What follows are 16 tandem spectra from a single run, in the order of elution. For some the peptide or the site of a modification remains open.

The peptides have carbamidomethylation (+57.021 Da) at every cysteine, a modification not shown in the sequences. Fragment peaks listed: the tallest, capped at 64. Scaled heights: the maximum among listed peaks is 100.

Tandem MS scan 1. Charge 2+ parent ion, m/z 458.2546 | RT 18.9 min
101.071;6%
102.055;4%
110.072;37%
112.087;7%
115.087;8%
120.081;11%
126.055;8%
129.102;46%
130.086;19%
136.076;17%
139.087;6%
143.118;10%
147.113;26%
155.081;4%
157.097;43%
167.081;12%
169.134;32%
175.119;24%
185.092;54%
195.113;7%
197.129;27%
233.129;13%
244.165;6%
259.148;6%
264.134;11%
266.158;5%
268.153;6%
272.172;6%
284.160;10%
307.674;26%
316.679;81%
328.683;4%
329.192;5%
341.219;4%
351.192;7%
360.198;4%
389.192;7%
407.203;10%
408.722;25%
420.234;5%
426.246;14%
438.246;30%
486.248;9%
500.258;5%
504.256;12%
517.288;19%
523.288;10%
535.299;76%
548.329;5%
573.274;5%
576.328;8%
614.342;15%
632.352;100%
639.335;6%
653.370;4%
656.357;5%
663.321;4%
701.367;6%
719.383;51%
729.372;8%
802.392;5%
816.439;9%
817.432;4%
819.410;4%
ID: VPSPPPGHK - very strong, 99%
Calculated mass: 914.4974 Da
Share of listed intensity explained: 60%
Observed mass: 914.495 Da
Explained peaks: 147.11 = y1, 438.25 = y4, 535.30 = y5, 268.15 = y5^2, 316.68 = y6^2, 719.38 = y7, 360.20 = y7^2, 816.44 = y8, 408.72 = y8^2, 197.13 = b2, 284.16 = b3, 129.10 = y1-H2O, 130.09 = y1-NH3, 420.23 = y4-H2O, 701.37 = y7-H2O, 351.19 = y7-H2O^2, 169.13 = a2, 155.08 = int. PG, 157.10 = int. PS-CO, 167.08 = int. PS-H2O, 185.09 = int. PS, 195.11 = int. PP, 389.19 = int. PPGH, 486.25 = int. PPPGH, 110.07 = immonium H

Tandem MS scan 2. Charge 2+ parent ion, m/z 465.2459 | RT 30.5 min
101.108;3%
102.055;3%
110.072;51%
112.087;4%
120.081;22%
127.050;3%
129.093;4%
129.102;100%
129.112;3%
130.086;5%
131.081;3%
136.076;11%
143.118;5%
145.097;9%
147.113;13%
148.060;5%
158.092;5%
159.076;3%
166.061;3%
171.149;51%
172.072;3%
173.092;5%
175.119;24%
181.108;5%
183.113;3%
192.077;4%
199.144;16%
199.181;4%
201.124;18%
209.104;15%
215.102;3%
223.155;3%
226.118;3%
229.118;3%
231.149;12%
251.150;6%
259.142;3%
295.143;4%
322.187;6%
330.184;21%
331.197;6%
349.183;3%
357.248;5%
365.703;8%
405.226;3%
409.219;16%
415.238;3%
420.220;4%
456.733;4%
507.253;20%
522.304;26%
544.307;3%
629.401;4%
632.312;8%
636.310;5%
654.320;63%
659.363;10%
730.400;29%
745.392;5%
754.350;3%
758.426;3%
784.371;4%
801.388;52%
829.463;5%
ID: KFFSASSR - very strong, 99%
Calculated mass: 928.4767 Da
Share of listed intensity explained: 29%
Observed mass: 928.477 Da
Explained peaks: 175.12 = y1, 349.18 = y3, 420.22 = y4, 507.25 = y5, 654.32 = y6, 801.39 = y7, 158.09 = y1-NH3, 636.31 = y6-H2O, 259.14 = b2-NH3, 405.23 = b3-H2O, 101.11 = a1, 456.73 = prec-NH3^2, 112.09 = immonium R-NH3, 120.08 = immonium F, 129.11 = immonium R
Probable second peptide in the scan: VVAHLYAR, 2+, precursor 464.77. Ions: 199.14 = b2, 409.22 = y3, 522.30 = y4, 659.36 = y5, 730.40 = y6, 829.46 = y7

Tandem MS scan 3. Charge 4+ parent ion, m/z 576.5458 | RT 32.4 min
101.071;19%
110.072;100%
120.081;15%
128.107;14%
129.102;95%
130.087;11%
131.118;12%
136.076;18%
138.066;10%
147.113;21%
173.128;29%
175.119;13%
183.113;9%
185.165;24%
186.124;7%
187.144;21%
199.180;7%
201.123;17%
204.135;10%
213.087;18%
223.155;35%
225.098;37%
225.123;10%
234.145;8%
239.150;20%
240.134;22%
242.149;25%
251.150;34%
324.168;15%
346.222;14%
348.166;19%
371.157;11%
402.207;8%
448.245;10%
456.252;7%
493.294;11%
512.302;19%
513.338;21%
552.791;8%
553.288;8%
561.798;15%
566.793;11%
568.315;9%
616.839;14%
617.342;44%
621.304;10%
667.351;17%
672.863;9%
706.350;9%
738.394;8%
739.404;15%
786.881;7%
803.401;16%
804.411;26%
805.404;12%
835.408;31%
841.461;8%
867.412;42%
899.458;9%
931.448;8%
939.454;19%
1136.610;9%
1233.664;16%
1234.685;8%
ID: VTLQKPGESSGEGLRPQM[+15.9949]ASSK - weak, 60%
Observed mass: 2302.154 Da
Explained peaks: 147.11 = y1, 234.15 = y2, 867.41 = y17^2, 931.45 = y18^2, 621.30 = y18^3, 201.12 = b2, 129.10 = y1-H2O, 130.09 = y1-NH3, 835.41 = y17-CH4SO^2, 899.46 = y18-CH4SO^2, 183.11 = b2-H2O, 173.13 = a2, 101.07 = immonium Q

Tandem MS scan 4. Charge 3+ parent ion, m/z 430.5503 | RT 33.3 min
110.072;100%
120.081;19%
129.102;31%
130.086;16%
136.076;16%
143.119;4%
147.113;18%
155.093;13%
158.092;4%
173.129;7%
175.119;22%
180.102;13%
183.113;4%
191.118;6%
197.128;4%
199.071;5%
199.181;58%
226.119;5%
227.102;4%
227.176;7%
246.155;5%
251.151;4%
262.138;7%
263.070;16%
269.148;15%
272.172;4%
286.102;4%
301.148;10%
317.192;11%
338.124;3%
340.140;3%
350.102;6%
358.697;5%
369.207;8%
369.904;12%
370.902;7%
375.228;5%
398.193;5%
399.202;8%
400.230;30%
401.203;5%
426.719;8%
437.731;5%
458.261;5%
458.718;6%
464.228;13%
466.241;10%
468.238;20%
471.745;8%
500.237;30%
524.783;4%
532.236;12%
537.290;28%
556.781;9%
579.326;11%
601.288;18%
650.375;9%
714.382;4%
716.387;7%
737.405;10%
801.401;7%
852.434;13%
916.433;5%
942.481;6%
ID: LIM[+15.9949]DSLHM[+15.9949]AAR - very strong, 99%
Calculated mass: 1288.6268 Da
Share of listed intensity explained: 57%
Observed mass: 1288.629 Da
Explained peaks: 175.12 = y1, 246.16 = y2, 317.19 = y3, 464.23 = y4, 601.29 = y5, 301.15 = y5^2, 801.40 = y7, 401.20 = y7^2, 916.43 = y8, 458.72 = y8^2, 532.24 = y9^2, 227.18 = b2, 158.09 = y1-NH3, 400.23 = y4-CH4SO, 537.29 = y5-CH4SO, 269.15 = y5-CH4SO^2, 650.38 = y6-CH4SO, 737.41 = y7-CH4SO, 369.21 = y7-CH4SO^2, 852.43 = y8-CH4SO, 426.72 = y8-CH4SO^2, 500.24 = y9-CH4SO^2, 199.18 = a2, 350.10 = int. M[+15.9949]DS, 110.07 = immonium H

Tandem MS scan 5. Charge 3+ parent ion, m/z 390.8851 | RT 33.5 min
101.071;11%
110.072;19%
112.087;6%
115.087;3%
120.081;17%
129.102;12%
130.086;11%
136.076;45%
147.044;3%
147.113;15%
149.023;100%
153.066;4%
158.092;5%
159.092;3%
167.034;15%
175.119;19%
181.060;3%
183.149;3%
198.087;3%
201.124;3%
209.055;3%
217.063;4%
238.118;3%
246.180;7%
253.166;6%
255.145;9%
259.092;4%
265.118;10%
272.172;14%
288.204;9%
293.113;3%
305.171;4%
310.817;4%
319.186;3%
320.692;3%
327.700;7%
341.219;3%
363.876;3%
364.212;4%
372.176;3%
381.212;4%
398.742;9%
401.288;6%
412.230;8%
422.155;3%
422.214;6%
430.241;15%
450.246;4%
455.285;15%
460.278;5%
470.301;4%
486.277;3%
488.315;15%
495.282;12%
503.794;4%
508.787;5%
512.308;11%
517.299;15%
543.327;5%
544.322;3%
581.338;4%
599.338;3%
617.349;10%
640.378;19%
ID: M[+15.9949]NLRPLGTPR - very strong, 99%
Calculated mass: 1169.6339 Da
Share of listed intensity explained: 25%
Observed mass: 1169.633 Da
Explained peaks: 175.12 = y1, 272.17 = y2, 430.24 = y4, 543.33 = y5, 640.38 = y6, 320.69 = y6^2, 398.74 = y7^2, 455.29 = y8^2, 512.31 = y9^2, 450.25 = b8^2, 158.09 = y1-NH3, 255.15 = y2-NH3, 412.23 = y4-H2O, 503.79 = y9-NH3^2, 198.09 = b2-CH4SO, 112.09 = immonium R-NH3

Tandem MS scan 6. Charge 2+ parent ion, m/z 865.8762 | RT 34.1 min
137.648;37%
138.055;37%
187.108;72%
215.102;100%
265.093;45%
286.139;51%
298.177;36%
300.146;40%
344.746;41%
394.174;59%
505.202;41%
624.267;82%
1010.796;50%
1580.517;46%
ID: DVASAM[+15.9949]QQM[+15.9949]LTESCK - strong, 90%
Calculated mass: 1729.7321 Da
Share of listed intensity explained: 55%
Observed mass: 1729.738 Da
Explained peaks: 394.17 = y3, 624.27 = y5, 215.10 = b2, 286.14 = b3, 505.20 = y4-H2O, 187.11 = a2

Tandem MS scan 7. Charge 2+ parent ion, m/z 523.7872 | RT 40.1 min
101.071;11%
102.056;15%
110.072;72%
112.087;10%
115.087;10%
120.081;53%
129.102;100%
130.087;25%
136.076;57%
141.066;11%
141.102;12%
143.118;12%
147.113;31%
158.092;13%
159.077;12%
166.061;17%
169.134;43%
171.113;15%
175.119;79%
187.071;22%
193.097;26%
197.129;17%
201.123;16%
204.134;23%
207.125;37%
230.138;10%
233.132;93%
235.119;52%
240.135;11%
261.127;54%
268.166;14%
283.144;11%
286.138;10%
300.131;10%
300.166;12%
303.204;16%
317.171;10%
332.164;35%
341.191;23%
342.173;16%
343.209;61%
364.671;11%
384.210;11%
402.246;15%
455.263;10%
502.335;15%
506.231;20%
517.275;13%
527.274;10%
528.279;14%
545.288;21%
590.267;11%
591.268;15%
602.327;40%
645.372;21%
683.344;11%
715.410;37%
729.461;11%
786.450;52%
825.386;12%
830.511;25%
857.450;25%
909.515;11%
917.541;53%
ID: M[+15.9949]LALGNQVGK - very strong, 99%
Calculated mass: 1045.5590 Da
Share of listed intensity explained: 35%
Observed mass: 1045.560 Da
Explained peaks: 147.11 = y1, 204.13 = y2, 303.20 = y3, 602.33 = y6, 715.41 = y7, 786.45 = y8, 261.13 = b2, 332.16 = b3, 129.10 = y1-H2O, 130.09 = y1-NH3, 528.28 = y5-NH3, 197.13 = b2-CH4SO, 268.17 = b3-CH4SO, 233.13 = a2, 300.13 = int. GNQ, 101.07 = immonium Q

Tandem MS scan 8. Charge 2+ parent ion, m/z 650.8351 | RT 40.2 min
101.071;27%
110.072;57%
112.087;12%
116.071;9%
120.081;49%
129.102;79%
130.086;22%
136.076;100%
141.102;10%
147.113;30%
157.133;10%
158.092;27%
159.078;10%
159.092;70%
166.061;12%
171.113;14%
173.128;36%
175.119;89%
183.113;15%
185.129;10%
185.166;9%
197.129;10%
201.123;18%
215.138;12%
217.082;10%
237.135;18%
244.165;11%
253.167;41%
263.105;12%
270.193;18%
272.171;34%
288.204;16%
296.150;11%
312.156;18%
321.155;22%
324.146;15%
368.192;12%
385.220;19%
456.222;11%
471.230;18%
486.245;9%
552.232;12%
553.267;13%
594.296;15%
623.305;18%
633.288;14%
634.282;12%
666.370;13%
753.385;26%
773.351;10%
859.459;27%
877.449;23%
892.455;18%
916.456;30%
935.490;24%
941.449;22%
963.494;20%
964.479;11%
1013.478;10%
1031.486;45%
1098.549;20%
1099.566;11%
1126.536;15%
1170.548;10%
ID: IRDYSLSGAYR - very strong, 99%
Calculated mass: 1299.6571 Da
Share of listed intensity explained: 38%
Observed mass: 1299.656 Da
Explained peaks: 175.12 = y1, 553.27 = y5, 753.39 = y7, 916.46 = y8, 1031.49 = y9, 594.30 = y10^2, 270.19 = b2, 385.22 = b3, 892.46 = b8, 963.49 = b9, 158.09 = y1-NH3, 321.16 = y2-NH3, 1013.48 = y9-H2O, 1170.55 = y10-NH3, 253.17 = b2-NH3, 368.19 = b3-NH3, 935.49 = a9, 112.09 = immonium R-NH3, 136.08 = immonium Y

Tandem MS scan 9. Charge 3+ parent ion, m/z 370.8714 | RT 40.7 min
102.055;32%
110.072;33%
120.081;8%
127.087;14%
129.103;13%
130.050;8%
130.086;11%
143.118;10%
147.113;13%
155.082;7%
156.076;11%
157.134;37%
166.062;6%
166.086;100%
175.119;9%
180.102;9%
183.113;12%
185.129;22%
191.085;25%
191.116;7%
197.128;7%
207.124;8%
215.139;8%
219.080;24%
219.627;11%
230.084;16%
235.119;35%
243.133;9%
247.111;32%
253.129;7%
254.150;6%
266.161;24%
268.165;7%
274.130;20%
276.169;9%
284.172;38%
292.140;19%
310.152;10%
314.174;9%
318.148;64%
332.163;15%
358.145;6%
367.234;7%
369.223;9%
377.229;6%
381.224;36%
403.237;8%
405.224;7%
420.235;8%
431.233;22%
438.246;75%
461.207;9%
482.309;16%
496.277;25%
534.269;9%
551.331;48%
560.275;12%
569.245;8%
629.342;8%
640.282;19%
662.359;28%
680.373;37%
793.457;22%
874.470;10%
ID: VM[+15.9949]ALELGPHK - very strong, 99%
Calculated mass: 1109.5903 Da
Share of listed intensity explained: 74%
Observed mass: 1109.592 Da
Explained peaks: 147.11 = y1, 284.17 = y2, 381.22 = y3, 191.12 = y3^2, 438.25 = y4, 219.63 = y4^2, 551.33 = y5, 276.17 = y5^2, 680.37 = y6, 793.46 = y7, 247.11 = b2, 318.15 = b3, 431.23 = b4, 560.28 = b5, 129.10 = y1-H2O, 130.09 = y1-NH3, 266.16 = y2-H2O, 420.24 = y4-H2O, 662.36 = y6-H2O, 183.11 = b2-CH4SO, 254.15 = b3-CH4SO, 367.23 = b4-CH4SO, 496.28 = b5-CH4SO, 403.24 = a4, 127.09 = int. GP-CO, 155.08 = int. GP, 157.13 = int. AL-CO, 185.13 = int. AL, 191.09 = int. M[+15.9949]A-CO, 207.12 = int. PH-CO, 215.14 = int. LE-CO, 219.08 = int. M[+15.9949]A, 235.12 = int. PH, 243.13 = int. LE, 268.17 = int. LGP, 292.14 = int. GPH, 314.17 = int. ALE, 332.16 = int. M[+15.9949]AL, 405.22 = int. LGPH, 461.21 = int. M[+15.9949]ALE, 102.06 = immonium E, 110.07 = immonium H

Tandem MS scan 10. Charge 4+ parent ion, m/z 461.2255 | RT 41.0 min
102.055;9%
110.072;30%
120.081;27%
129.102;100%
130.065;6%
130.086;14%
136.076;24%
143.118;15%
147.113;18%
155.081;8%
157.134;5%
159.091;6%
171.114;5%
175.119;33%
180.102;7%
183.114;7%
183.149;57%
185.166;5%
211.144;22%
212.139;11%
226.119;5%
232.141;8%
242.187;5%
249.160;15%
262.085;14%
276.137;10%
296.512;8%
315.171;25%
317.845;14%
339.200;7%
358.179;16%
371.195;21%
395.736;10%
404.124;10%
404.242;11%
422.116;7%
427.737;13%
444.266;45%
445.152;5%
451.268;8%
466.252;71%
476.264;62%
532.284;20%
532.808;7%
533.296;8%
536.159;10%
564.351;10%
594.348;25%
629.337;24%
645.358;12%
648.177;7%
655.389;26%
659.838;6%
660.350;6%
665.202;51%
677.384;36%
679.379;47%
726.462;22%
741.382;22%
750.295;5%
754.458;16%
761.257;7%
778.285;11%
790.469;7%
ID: NM[+15.9949]CNELLPIM[+15.9949]KPHGR - very strong, 99%
Calculated mass: 1840.8746 Da
Share of listed intensity explained: 47%
Observed mass: 1840.873 Da
Explained peaks: 175.12 = y1, 232.14 = y2, 466.25 = y4, 594.35 = y5, 741.38 = y6, 371.20 = y6^2, 427.74 = y7^2, 476.26 = y8^2, 317.85 = y8^3, 532.81 = y9^2, 262.09 = b2, 422.12 = b3, 536.16 = b4, 665.20 = b5, 778.29 = b6, 677.38 = y6-CH4SO, 790.47 = y7-CH4SO, 395.74 = y7-CH4SO^2, 444.27 = y8-CH4SO^2, 645.36 = y11-NH3^2, 648.18 = b5-NH3, 761.26 = b6-NH3, 750.30 = a6, 358.18 = int. PIM[+15.9949], 404.12 = int. CNE, 102.06 = immonium E, 110.07 = immonium H

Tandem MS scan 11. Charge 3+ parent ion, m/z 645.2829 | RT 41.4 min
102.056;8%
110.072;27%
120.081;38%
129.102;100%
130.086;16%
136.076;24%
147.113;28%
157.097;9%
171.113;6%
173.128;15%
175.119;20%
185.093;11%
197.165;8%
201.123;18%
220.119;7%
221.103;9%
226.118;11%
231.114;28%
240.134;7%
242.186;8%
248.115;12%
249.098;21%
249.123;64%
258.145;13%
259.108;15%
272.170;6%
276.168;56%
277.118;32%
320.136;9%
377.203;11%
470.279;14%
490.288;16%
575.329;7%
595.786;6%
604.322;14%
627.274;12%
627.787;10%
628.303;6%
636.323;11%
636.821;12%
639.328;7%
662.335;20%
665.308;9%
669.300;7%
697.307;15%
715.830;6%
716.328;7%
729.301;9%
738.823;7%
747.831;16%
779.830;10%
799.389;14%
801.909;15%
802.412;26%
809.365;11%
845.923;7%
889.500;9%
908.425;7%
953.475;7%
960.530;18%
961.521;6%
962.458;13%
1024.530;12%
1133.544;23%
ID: EFVTGM[+15.9949]SGM[+15.9949]YHGDLTEK - very strong, 99%
Calculated mass: 1932.8234 Da
Share of listed intensity explained: 49%
Observed mass: 1932.827 Da
Explained peaks: 147.11 = y1, 377.20 = y3, 490.29 = y4, 662.34 = y6, 799.39 = y7, 962.46 = y8, 627.27 = y11^2, 729.30 = y13^2, 779.83 = y14^2, 277.12 = b2, 129.10 = y1-H2O, 130.09 = y1-NH3, 258.15 = y2-H2O, 697.31 = y13-CH4SO^2, 747.83 = y14-CH4SO^2, 259.11 = b2-H2O, 102.06 = a1, 249.12 = a2, 110.07 = immonium H, 120.08 = immonium F, 136.08 = immonium Y

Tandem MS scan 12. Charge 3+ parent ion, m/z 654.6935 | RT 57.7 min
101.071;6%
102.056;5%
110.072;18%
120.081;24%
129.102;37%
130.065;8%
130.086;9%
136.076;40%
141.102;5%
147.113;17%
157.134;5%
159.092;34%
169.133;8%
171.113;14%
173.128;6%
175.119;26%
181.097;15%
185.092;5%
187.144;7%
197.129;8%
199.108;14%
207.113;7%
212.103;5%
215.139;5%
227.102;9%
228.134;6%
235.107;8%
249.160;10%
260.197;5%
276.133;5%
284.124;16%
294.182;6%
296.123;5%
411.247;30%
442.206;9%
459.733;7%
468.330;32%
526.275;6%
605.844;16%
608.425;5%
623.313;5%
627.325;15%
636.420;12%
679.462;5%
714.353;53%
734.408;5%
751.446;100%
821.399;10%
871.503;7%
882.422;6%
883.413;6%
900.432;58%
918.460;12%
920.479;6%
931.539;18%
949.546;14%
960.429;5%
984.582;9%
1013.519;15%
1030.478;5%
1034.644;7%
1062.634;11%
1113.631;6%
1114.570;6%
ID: RVIVPADPTLWSTDHVR - very strong, 99%
Calculated mass: 1961.0483 Da
Share of listed intensity explained: 66%
Observed mass: 1961.059 Da
Explained peaks: 175.12 = y1, 411.25 = y3, 526.28 = y4, 627.33 = y5, 714.35 = y6, 900.43 = y7, 1013.52 = y8, 1114.57 = y9, 468.33 = b4, 636.42 = b6, 751.45 = b7, 949.55 = b9, 1062.63 = b10, 882.42 = y7-H2O, 883.41 = y7-NH3, 442.21 = y7-NH3^2, 120.08 = b2-NH3^2, 931.54 = b9-H2O, 608.43 = a6, 1034.64 = a10, 169.13 = int. VP-CO, 171.11 = int. PT-CO, 181.10 = int. PT-H2O, 187.14 = int. TL-CO, 197.13 = int. VP, 199.11 = int. PT, 215.14 = int. TL, 284.12 = int. PAD, 110.07 = immonium H, 159.09 = immonium W

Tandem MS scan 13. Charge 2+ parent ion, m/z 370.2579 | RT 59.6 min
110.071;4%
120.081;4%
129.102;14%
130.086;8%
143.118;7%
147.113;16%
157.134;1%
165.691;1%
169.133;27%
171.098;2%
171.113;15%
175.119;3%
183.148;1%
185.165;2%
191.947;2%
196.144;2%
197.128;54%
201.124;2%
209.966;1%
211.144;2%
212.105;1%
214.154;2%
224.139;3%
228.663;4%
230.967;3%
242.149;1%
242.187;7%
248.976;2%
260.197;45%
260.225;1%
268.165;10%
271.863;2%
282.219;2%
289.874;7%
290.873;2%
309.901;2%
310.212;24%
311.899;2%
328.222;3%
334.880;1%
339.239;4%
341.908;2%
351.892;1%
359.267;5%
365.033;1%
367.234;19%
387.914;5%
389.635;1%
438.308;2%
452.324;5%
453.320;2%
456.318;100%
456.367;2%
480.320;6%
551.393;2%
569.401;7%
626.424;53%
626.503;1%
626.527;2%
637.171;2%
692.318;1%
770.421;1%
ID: IGIPVIK - very strong, 99%
Calculated mass: 738.5004 Da
Share of listed intensity explained: 83%
Observed mass: 738.501 Da
Explained peaks: 147.11 = y1, 260.20 = y2, 359.27 = y3, 456.32 = y4, 228.66 = y4^2, 569.40 = y5, 626.42 = y6, 171.11 = b2, 480.32 = b5, 129.10 = y1-H2O, 130.09 = y1-NH3, 242.19 = y2-H2O, 438.31 = y4-H2O, 143.12 = a2, 452.32 = a5, 169.13 = int. PV-CO, 183.15 = int. IP-CO, 197.13 = int. PV, 211.14 = int. IP, 268.17 = int. GIP, 310.21 = int. IPV, 367.23 = int. GIPV

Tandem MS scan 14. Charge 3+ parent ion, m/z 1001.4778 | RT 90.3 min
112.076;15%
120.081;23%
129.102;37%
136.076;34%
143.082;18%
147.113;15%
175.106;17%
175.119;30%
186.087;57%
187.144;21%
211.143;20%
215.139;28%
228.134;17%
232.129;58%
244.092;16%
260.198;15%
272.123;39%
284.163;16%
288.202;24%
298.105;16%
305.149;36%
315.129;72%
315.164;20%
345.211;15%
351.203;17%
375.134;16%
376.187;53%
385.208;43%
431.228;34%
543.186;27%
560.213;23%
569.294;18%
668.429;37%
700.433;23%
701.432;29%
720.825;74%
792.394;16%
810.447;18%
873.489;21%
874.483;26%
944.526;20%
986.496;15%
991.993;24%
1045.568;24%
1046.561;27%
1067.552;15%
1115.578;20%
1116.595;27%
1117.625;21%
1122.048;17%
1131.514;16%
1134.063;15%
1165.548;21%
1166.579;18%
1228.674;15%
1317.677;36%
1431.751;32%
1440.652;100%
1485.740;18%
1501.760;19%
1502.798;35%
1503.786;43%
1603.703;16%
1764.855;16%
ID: ANEMNISPASLASLYEEDFKQDM[+15.9949]AALK - strong, 90%
Calculated mass: 3001.4049 Da
Share of listed intensity explained: 35%
Observed mass: 3001.412 Da
Explained peaks: 147.11 = y1, 260.20 = y2, 792.39 = y7, 1067.55 = y9, 1440.65 = y12, 720.83 = y12^2, 1603.70 = y13, 1122.05 = y20^2, 1165.55 = y21^2, 186.09 = b2, 315.13 = b3, 560.21 = b5, 129.10 = y1-H2O, 298.11 = b3-NH3, 543.19 = b5-NH3, 315.16 = int. NIS, 375.13 = int. NEM, 120.08 = immonium F, 136.08 = immonium Y

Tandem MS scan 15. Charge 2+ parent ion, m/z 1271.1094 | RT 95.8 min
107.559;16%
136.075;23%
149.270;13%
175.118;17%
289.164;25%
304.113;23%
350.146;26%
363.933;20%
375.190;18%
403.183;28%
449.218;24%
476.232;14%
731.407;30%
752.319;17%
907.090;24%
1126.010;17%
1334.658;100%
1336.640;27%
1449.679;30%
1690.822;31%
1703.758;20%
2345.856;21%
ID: TSDVYWVLQDPVYEDLLSENR - strong, 90%
Calculated mass: 2540.2071 Da
Share of listed intensity explained: 66%
Observed mass: 2540.204 Da
Explained peaks: 175.12 = y1, 289.16 = y2, 731.41 = y6, 1334.66 = y11, 1449.68 = y12, 1690.82 = y14, 304.11 = b3, 403.18 = b4, 752.32 = b6, 350.15 = int. YW, 449.22 = int. VYW, 136.08 = immonium Y

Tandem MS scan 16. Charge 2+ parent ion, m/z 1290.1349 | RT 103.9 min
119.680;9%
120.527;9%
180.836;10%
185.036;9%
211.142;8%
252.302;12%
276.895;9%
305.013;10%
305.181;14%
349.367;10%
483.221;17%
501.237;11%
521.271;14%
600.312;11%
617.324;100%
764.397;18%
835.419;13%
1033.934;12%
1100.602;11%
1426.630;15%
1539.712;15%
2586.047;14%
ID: AAQTELGQQILADFEEAFPSQGTK - strong, 90%
Calculated mass: 2578.2551 Da
Share of listed intensity explained: 58%
Observed mass: 2578.255 Da
Explained peaks: 305.18 = y3, 617.32 = y6, 764.40 = y7, 835.42 = y8, 1426.63 = y13, 1539.71 = y14, 501.24 = b5, 483.22 = b5-H2O

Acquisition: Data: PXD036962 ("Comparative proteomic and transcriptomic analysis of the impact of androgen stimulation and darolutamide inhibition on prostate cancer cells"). This one is from Homo sapiens. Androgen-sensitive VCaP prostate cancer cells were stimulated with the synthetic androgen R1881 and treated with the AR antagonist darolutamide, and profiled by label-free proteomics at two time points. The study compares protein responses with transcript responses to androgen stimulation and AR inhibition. VCaP cells lysed in 5% SDS, trypsin digestion (S-trap), high-pH reverse phase fractionation into 6 fractions, 2 h nanoLC-MS/MS on Q Exactive Plus, label-free quantification with MaxQuant. Sample details: strain: VCaP; material: prostate cancer cell line. The digest was prepared with trypsin. The spectra come from Q Exactive Plus, and fragmentation was by HCD.